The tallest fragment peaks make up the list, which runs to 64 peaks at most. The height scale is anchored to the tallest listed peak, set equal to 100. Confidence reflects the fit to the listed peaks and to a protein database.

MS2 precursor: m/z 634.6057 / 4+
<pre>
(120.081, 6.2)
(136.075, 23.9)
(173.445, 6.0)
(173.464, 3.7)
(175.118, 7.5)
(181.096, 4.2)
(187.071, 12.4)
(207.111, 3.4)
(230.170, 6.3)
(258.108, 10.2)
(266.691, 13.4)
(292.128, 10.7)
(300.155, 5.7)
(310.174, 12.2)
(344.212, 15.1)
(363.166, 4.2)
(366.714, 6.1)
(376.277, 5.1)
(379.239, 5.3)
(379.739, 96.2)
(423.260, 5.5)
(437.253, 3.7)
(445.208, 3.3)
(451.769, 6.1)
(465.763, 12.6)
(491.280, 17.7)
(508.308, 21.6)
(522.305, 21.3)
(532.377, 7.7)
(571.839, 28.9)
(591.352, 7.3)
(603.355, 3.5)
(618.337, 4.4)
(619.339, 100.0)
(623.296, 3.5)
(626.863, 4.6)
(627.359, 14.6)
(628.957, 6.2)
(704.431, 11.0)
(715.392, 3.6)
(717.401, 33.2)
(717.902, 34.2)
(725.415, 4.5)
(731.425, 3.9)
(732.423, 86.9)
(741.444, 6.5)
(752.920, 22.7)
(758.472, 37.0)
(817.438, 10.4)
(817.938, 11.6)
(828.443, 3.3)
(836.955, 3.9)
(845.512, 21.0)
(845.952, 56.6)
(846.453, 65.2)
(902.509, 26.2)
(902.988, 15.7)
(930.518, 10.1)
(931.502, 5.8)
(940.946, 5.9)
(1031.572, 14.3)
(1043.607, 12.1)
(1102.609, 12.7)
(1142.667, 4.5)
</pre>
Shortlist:
  [+229.1629]-NFQILGEAYQVLGDPEK[+229.1629]R (0.99)
PTMs: a TMT 6/10/11-plex tag on the N-terminus and a TMT 6/10/11-plex tag on K17; Formula: C109[13C]8H185N27[15N]2O33; Matched intensity: 83%; Bond coverage: 15 of 17; Protein: (thale cress) hypothetical protein (At4g39150, A0A384LIF6); Protein's organism: Arabidopsis thaliana; Stretches of unproven order: Y9-Q10, P15-E16
Explained peaks: 120.08 = F immonium, 136.08 = Y immonium, 175.12 = y1, 187.07 = GE internal, 230.17 = tag ion, 258.11 = GEA internal, 266.69 = y2++, 292.13 = YQ internal, 300.16 = LGE internal, 344.21 = b1, 363.17 = AYQ internal, 379.74 = y4++, 437.25 = y5++, 465.76 = y6++, 491.28 = b2, 522.31 = y7++, 532.38 = y2, 571.84 = y8++, 619.34 = b3, 626.86 = y9-H2O++, 627.36 = y9-NH3++, 704.43 = a4, 715.39 = b4-NH3, 717.40 = y10++, 717.90 = y10++ isotope, 732.42 = b4, 741.44 = y4-NH3, 752.92 = y11++, 758.47 = y4, 817.44 = y12++, 817.94 = y12++ isotope, 845.51 = b5, 845.95 = y13++, 846.45 = y13++ isotope, 930.52 = y6, 1031.57 = b7, 1043.61 = y7, 1102.61 = b8, 1142.67 = y8

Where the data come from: The sample was obtained from Arabidopsis thaliana. Sample details: material: seedling. The protease here was trypsin. Tandem mass spectra were obtained on Q Exactive by means of HCD fragmentation.